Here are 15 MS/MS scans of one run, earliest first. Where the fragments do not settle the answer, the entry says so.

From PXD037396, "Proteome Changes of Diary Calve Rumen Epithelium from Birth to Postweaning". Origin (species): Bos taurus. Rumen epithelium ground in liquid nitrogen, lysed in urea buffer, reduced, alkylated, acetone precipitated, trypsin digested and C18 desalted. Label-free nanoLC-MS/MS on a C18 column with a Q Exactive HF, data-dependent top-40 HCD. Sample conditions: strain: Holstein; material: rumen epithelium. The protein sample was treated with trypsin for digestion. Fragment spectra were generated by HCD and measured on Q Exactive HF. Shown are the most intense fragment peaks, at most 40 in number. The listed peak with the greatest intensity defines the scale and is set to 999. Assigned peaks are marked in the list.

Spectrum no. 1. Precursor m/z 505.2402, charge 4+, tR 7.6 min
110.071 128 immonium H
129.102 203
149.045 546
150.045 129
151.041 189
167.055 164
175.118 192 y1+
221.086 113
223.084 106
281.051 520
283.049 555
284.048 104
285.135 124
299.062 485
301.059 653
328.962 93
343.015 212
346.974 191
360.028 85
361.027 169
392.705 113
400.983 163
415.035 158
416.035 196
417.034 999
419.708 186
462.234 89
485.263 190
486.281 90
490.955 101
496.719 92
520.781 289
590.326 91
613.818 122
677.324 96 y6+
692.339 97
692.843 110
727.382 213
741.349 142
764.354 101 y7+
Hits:
* KAESSLKEDEHSTEGNTR	60%

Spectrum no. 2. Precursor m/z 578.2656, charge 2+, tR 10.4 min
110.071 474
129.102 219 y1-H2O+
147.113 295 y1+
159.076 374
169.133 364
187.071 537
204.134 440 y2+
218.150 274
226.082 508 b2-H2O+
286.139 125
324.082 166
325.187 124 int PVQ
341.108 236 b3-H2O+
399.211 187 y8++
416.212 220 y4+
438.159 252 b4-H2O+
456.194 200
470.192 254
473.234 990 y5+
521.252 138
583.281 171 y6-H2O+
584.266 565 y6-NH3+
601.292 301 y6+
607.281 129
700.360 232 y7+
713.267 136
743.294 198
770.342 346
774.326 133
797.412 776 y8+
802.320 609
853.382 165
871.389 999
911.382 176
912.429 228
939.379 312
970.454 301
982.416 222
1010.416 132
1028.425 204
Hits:
* ENDPVQGPDGK	99%
Cleavages seen: 7 of 10 | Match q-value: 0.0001 | Residues whose order the peaks leave open: E1-D3, P8-D9

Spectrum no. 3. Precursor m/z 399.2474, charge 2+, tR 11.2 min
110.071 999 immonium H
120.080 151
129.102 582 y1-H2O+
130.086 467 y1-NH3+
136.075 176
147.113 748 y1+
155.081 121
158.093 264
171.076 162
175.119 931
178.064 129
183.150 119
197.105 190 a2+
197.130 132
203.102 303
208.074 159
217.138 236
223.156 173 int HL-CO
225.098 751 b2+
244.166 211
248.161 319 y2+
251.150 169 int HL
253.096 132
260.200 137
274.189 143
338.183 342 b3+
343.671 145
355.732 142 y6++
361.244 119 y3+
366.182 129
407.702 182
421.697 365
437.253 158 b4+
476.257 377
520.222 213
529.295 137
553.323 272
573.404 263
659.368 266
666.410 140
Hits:
* SHLVLTK	99%
Cleavages seen: 6 of 6 | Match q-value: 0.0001 | Residues whose order the peaks leave open: none

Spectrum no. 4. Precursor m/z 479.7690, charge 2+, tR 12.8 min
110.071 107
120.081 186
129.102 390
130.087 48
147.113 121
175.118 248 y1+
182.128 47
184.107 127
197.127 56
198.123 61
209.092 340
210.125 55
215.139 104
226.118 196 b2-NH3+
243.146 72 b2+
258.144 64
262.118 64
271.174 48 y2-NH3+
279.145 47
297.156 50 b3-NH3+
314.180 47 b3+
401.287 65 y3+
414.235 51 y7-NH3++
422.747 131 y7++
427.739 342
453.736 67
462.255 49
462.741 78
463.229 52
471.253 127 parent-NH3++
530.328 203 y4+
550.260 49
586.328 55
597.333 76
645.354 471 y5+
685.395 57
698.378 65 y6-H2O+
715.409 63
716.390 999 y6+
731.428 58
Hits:
* NKADEILR	99%
Cleavages seen: 6 of 7 | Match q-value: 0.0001 | Residues whose order the peaks leave open: none

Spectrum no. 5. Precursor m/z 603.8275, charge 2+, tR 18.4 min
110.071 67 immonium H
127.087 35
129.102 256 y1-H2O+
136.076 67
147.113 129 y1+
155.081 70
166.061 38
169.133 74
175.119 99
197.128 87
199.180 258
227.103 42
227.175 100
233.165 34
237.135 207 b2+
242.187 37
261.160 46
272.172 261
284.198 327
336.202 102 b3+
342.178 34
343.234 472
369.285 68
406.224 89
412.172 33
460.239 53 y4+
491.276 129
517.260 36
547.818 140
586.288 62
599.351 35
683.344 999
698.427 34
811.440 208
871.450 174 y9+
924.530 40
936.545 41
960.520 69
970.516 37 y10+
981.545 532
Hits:
* VHVPGGLSPESK	90%
Cleavages seen: 4 of 11 | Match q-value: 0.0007 | Residues whose order the peaks leave open: V1-H2, P4-S8, P9-S11

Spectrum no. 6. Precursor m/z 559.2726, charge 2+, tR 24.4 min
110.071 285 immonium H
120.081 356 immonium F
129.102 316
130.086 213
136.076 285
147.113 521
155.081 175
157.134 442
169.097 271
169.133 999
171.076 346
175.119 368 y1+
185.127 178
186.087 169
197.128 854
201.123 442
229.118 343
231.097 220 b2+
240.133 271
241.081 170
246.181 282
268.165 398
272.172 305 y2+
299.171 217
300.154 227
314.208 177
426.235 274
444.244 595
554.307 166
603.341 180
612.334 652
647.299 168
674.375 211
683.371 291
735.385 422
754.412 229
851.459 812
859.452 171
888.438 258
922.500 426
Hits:
* ETFPHSFPR	55%

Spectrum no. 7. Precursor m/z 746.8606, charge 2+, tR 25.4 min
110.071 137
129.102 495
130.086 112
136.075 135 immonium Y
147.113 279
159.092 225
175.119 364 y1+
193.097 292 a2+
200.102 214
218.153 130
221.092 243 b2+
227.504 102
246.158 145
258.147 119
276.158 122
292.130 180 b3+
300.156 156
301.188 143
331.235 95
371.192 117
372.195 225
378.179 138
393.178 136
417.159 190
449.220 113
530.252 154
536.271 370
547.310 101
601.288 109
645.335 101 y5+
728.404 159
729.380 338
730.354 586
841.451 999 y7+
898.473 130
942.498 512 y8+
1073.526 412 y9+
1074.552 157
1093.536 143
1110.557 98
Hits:
* GYAQMTPVQNEVR	99%
Cleavages seen: 7 of 12 | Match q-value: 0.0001 | Residues whose order the peaks leave open: G1-Y2, P7-V8, Q9-V12

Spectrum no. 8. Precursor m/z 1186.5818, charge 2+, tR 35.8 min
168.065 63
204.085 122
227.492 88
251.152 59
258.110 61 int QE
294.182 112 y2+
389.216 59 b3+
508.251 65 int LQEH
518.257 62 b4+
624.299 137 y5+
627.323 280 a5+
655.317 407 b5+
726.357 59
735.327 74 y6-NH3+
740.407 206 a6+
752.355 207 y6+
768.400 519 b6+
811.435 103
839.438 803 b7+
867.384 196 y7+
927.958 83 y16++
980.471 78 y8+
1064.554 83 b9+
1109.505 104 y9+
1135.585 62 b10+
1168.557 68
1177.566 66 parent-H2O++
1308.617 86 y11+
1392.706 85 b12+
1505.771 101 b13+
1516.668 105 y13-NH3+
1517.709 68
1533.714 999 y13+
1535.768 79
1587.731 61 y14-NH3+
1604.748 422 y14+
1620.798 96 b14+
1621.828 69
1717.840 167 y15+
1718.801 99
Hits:
* FLQEHLAPQAQEIDQSNEFK	99%
Cleavages seen: 13 of 19 | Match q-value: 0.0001 | Residues whose order the peaks leave open: F1-Q3, P8-Q9, S16-E18, F19-K20

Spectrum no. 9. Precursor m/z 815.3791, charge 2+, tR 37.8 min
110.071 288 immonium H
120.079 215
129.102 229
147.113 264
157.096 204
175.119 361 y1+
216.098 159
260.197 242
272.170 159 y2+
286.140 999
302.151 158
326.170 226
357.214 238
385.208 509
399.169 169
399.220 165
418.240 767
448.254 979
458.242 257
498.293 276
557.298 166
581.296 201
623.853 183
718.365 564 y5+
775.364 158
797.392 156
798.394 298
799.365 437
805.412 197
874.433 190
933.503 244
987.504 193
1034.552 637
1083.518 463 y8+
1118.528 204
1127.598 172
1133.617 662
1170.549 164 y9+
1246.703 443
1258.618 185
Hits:
* (ac)-TTNTSPMHPYWPR	99%
Cleavages seen: 5 of 12 | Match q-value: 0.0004 | Residues whose order the peaks leave open: T1-T4, P6-H8, P9-W11

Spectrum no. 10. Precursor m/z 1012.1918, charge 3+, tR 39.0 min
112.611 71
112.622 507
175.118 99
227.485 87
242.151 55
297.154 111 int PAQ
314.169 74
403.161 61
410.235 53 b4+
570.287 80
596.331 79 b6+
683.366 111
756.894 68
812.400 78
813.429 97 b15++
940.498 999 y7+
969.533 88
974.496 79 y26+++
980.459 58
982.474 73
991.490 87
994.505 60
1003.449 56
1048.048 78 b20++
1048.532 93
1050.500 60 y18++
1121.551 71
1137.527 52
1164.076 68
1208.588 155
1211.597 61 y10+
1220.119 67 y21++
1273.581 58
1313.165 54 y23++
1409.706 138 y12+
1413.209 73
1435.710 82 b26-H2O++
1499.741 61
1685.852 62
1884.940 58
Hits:
* IPAQSVILLHAC(cam)AHNPTGVDPRPEQWK	60%

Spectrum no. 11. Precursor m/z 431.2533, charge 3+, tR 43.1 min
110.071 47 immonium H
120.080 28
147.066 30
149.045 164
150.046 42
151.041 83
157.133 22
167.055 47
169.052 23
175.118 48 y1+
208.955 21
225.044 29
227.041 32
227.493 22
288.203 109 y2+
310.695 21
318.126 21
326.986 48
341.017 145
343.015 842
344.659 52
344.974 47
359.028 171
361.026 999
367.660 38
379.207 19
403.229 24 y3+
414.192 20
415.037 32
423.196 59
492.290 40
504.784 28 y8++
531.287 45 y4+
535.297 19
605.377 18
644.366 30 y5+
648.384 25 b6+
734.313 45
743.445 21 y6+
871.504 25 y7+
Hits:
* LGLHQVLQDLR	90%
Cleavages seen: 8 of 10 | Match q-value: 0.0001 | Residues whose order the peaks leave open: L1-L3

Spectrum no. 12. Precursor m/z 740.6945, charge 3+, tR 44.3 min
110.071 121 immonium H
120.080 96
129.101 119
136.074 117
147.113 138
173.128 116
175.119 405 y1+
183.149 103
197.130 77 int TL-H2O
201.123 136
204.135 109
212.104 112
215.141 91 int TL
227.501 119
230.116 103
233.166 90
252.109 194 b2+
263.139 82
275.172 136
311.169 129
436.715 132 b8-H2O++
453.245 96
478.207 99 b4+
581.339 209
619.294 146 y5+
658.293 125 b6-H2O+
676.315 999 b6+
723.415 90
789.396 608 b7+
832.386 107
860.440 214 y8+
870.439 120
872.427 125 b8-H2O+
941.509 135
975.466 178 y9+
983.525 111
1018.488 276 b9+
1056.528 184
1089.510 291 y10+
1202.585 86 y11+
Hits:
* NHPEPTLTQLNDALGGNLC(cam)R	99%
Cleavages seen: 10 of 19 | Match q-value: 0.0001 | Residues whose order the peaks leave open: N1-H2, P3-E4, P5-T6, T8-Q9, A13-G15, G16-C19

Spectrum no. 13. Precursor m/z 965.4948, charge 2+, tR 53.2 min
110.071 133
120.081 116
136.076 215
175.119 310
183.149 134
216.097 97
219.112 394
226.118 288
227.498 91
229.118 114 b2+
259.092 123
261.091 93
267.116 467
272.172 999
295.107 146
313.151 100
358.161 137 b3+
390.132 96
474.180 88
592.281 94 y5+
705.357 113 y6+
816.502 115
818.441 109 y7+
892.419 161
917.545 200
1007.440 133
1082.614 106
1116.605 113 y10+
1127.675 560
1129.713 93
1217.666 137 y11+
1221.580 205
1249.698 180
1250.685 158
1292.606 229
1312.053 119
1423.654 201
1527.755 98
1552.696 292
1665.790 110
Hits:
* LDELNQTGQILLEQMGK	90%
Cleavages seen: 7 of 16 | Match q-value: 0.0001 | Residues whose order the peaks leave open: L1-D2, L4-Q6, G8-I10, E13-K17

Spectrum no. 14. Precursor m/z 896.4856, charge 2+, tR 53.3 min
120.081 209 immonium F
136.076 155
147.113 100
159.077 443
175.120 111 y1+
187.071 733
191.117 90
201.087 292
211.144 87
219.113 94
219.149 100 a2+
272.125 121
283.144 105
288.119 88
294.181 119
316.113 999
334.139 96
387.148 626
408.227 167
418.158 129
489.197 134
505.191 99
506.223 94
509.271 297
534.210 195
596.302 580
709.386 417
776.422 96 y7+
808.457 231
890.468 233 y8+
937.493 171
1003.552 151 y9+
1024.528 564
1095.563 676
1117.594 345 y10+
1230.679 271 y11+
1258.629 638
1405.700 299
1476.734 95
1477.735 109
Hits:
* VFDSLLNLNSTLQATR	90%
Cleavages seen: 6 of 15 | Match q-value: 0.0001 | Residues whose order the peaks leave open: V1-L5, S10-T15
Another precursor seems to contribute: DAEAFYASEVLSTNFK, charge 2, m/z 896.43; its peaks: y1+ 147.11, b2+ 187.07, y2+ 294.18, b3+ 316.11, b4+ 387.15, y3+ 408.23, y4+ 509.27, y5+ 596.30, y6+ 709.39, y7+ 808.46, y8+ 937.49, y9+ 1024.53, y10+ 1095.56, y11+ 1258.63, y12+ 1405.70, y13+ 1476.73

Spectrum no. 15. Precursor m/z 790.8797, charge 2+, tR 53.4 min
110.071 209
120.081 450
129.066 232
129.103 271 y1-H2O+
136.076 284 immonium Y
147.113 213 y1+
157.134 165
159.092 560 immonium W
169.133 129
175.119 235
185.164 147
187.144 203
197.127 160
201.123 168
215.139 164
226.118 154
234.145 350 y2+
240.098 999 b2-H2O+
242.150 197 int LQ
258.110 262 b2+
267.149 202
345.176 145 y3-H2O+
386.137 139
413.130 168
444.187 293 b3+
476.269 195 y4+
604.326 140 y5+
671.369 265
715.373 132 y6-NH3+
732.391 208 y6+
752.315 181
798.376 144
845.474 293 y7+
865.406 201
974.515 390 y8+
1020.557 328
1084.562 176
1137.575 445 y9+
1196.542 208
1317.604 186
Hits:
* (ac)-SQWYELQQLESK	99%
Cleavages seen: 9 of 11 | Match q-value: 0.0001 | Residues whose order the peaks leave open: S1-Q2, L9-E10